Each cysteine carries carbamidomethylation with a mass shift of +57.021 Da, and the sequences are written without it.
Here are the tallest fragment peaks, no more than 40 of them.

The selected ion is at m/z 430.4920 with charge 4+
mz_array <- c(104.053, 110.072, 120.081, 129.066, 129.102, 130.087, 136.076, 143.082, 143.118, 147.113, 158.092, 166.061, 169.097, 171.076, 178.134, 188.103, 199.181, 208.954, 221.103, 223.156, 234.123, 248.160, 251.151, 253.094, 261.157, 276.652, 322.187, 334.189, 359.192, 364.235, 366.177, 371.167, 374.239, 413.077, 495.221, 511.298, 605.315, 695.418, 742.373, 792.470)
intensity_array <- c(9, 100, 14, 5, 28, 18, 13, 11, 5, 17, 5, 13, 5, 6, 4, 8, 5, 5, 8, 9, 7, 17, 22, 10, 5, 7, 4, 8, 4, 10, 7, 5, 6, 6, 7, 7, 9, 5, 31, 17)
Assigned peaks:
147.113 y1 +K
248.160 y2 +T
605.315 y5 +DIE
742.373 y6 +H
364.235 b3 +IIH
129.102 y1-H2O
130.087 y1-NH3
359.192 y3-H2O
199.181 a2
223.156 int(IH-CO)
251.151 int(IH)
253.094 int(HD)
322.187 int(AIH)
366.177 int(IHD)
495.221 int(HDIE)
110.072 immonium H
Peptide candidates: {"IIHTTLNAIHDIETK": 0.90}
Mods: none; Monoisotopic mass: 1717.9363 Da; Precursor error: +1.5 ppm; Backbone bonds with an ion: 5 of 14; Source protein: RNA-binding protein KhpB (khpB, S6A2C2); Observed mass: 1717.939 Da; Residues the ladder does not order: I1-H3, T4-I9, D11-E13
Probable co-eluting peptide: NTPVHM(+15.99)VMPALHLNK/4 at m/z 430.23, with y2 261.157, y3 374.239, y4 511.298, y6 695.418, y7 792.470

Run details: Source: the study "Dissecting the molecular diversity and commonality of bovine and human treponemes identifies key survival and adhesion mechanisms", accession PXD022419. Recorded for this sample: organism: Treponema pedis; material: cell pellet. The protease used was trypsin. MS used: Q Exactive.